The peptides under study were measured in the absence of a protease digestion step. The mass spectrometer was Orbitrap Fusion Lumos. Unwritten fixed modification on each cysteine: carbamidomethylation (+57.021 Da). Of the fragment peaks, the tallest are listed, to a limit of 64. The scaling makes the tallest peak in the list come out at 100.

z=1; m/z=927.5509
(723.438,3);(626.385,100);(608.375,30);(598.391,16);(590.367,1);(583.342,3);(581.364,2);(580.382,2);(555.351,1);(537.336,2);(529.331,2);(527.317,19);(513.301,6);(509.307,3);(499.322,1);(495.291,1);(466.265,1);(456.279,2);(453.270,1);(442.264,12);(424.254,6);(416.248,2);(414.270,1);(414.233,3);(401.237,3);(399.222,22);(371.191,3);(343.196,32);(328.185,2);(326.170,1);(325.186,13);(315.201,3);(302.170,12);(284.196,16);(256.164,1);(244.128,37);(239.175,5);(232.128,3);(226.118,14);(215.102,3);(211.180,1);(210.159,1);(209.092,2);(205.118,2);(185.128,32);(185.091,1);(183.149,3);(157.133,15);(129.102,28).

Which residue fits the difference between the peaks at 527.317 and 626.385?
The two peaks differ by 99.068; this matches valine (V), residue mass 99.068.

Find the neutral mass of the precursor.
From (m/z − 1.00728) × 1 we get 926.544 Da.

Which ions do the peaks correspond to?
| m/z | ion |
|---|---|
| 205.118 | y2 +SV |
| 302.170 | y3 +P |
| 401.237 | y4 +V |
| 529.331 | y5 +K |
| 185.128 | b2 +AI |
| 284.196 | b3 +V |
| 399.222 | b4 +D |
| 527.317 | b5 +K |
| 626.385 | b6 +V |
| 723.438 | b7 +P |
| 509.307 | b5-H2O |
| 608.375 | b6-H2O |
| 157.133 | a2 |
| 499.322 | a5 |
| 598.391 | a6 |
| 185.091 | internal PS |
| 215.102 | internal VD |
| 244.128 | internal DK |
| 328.185 | internal IVD |
| 343.196 | internal VDK |
| 442.264 | internal VDKV |
| 456.279 | internal IVDK |

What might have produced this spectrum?
AIVDKVPSV
Conf.: 99%
Competing matches: none

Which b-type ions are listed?
b2, b3, b4, b5, b6 and b7.

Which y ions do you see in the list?
y2, y3, y4 and y5.